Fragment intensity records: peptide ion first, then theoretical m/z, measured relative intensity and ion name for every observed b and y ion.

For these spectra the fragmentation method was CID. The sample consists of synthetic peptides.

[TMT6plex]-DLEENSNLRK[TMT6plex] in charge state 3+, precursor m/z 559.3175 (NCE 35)
[188.642] 10 y1 2+
[323.234] 40 y3 2+
[345.197] 180 b1
[376.276] 310 y1
[380.256] 20 y4 2+
[423.772] 40 y5 2+
[458.281] 140 b2
[480.793] 500 y6 2+
[532.377] 40 y2
[545.314] 420 y7 2+
[587.324] 350 b3
[609.836] 90 y8 2+
[645.461] 20 y3
[650.838] 150 b9 2+
[666.378] 570 y9 2+
[716.366] 350 b4
[759.504] 1000 y4
[830.409] 100 b5
[917.441] 50 b6
[960.579] 20 y6
[1031.484] 50 b7
[1144.568] 10 b8

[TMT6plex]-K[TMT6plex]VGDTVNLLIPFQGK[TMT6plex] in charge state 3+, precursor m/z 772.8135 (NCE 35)
[403.242] 110 y5 2+
[429.776] 60 b4 2+
[433.297] 60 y2
[459.784] 40 y6 2+
[529.834] 20 b6 2+
[561.356] 40 y3
[587.428] 50 b1
[643.398] 170 b8 2+
[686.497] 10 b2
[699.940] 730 b9 2+
[708.424] 20 y4
[756.482] 1000 b10 2+
[805.008] 50 b11 2+
[805.477] 850 y5
[878.542] 10 b12 2+
[918.561] 70 y6
[942.572] 40 b13 2+
[1031.645] 20 y7
[1258.772] 10 y9
[1398.872] 20 b9
[1458.888] 10 y11
[1511.956] 80 b10

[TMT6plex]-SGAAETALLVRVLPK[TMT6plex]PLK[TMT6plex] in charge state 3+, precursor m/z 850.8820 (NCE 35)
[317.202] 65 b1
[374.224] 129 b2
[376.276] 419 y1
[445.261] 258 b3
[472.339] 65 y4 2+
[489.360] 97 y2
[516.298] 194 b4
[520.865] 323 y5 2+
[577.407] 129 y6 2+
[586.413] 709 y3
[626.941] 226 y7 2+
[645.341] 419 b5
[649.885] 613 b11 2+
[699.419] 323 b12 2+
[704.992] 258 y8 2+
[746.388] 161 b6
[754.526] 194 y9 2+
[755.961] 645 b13 2+
[804.488] 161 b14 2+
[811.068] 290 y10 2+
[817.425] 452 b7
[867.610] 161 y11 2+
[903.129] 452 y12 2+
[930.509] 355 b8
[943.670] 129 y4
[953.653] 677 y13 2+
[983.117] 645 b15 2+
[1018.174] 548 y14 2+
[1031.643] 65 b16 2+
[1040.723] 1000 y5
[1043.593] 226 b9
[1053.693] 645 y15 2+
[1088.185] 484 b17 2+
[1089.211] 355 y16 2+
[1117.722] 742 y17 2+
[1142.662] 161 b10
[1153.807] 290 y6
[1252.876] 129 y7
[1298.763] 32 b11
[1397.831] 65 b12
[1510.915] 194 b13
[1965.226] 32 b15

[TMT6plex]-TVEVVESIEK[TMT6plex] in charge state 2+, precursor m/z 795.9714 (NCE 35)
[331.218] 280 b1
[376.276] 670 y1
[430.286] 270 b2
[505.318] 880 y2
[516.811] 30 y7 2+
[559.329] 1000 b3
[618.402] 390 y3
[630.866] 110 y9 2+
[658.397] 770 b4
[705.434] 950 y4
[757.466] 640 b5
[834.477] 650 y5
[886.508] 730 b6
[933.545] 820 y6
[973.540] 430 b7
[1032.614] 610 y7
[1086.624] 540 b8
[1161.656] 410 y8
[1215.667] 370 b9
[1260.725] 280 y9

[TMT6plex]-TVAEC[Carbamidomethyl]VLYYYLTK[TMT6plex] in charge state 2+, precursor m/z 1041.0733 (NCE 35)
[331.218] 110 b1
[376.276] 220 y1
[430.286] 210 b2
[477.323] 350 y2
[501.323] 230 b3
[590.407] 300 y3
[630.366] 380 b4
[753.471] 600 y4
[790.397] 510 b5
[889.465] 700 b6
[916.534] 790 y5
[1002.549] 1000 b7
[1079.597] 790 y6
[1165.612] 810 b8
[1192.682] 760 y7
[1291.750] 260 y8
[1328.676] 550 b9
[1451.781] 500 y9
[1491.739] 330 b10
[1580.823] 270 y10
[1604.823] 230 b11
[1651.860] 380 y11
[1705.871] 120 b12
[1750.929] 170 y12

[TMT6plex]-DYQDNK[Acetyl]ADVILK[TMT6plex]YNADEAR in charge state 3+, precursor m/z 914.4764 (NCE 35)
[345.197] 170 b1
[375.199] 400 y3
[490.226] 40 y4
[508.260] 110 b2
[518.251] 260 b6 2+
[553.769] 20 b7 2+
[561.263] 70 y5
[598.317] 50 y8 2+
[611.283] 40 b8 2+
[636.319] 190 b3
[654.859] 130 y9 2+
[660.817] 10 b9 2+
[675.306] 130 y6
[711.401] 90 y10 2+
[717.359] 10 b10 2+
[751.346] 1000 b4
[760.935] 890 y11 2+
[818.449] 180 y12 2+
[838.369] 360 y7
[853.967] 70 y13 2+
[865.389] 180 b5
[939.020] 130 y14 2+
[952.530] 300 b12 2+
[996.042] 560 y15 2+
[1034.062] 260 b13 2+
[1035.495] 280 b6
[1053.555] 180 y16 2+
[1091.083] 270 b14 2+
[1106.532] 160 b7
[1117.584] 100 y17 2+
[1126.602] 180 b15 2+
[1184.115] 20 b16 2+
[1195.627] 240 y8
[1199.116] 470 y18 2+
[1221.558] 890 b8
[1248.637] 910 b17 2+
[1284.155] 240 b18 2+
[1308.711] 240 y9
[1320.627] 160 b9
[1421.795] 110 y10
[1433.711] 130 b10
[1520.863] 50 y11
[1546.795] 80 b11
[1635.890] 40 y12
[1706.927] 30 y13

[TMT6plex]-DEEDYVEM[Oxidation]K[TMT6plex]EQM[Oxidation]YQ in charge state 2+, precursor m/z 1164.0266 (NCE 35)
[474.240] 100 b2
[603.282] 100 b3
[718.309] 1000 b4
[871.913] 200 b10 2+
[881.373] 200 b5
[935.943] 300 b11 2+
[980.441] 300 b6
[1009.460] 300 b12 2+
[1090.992] 600 b13 2+
[1109.484] 400 b7
[1347.612] 100 y8
[1609.744] 300 y10

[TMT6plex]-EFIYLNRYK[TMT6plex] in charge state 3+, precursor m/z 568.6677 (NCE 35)
[348.224] 34 y3 2+
[359.213] 155 b1
[376.276] 517 y1
[405.245] 69 y4 2+
[461.787] 52 y5 2+
[506.281] 224 b2
[539.339] 759 y2
[543.319] 241 y6 2+
[583.332] 259 b7 2+
[599.861] 138 y7 2+
[619.365] 621 b3
[664.864] 207 b8 2+
[673.395] 1000 y8 2+
[782.429] 586 b4
[809.483] 17 y4
[895.513] 190 b5
[922.567] 34 y5
[1009.556] 69 b6
[1085.630] 34 y6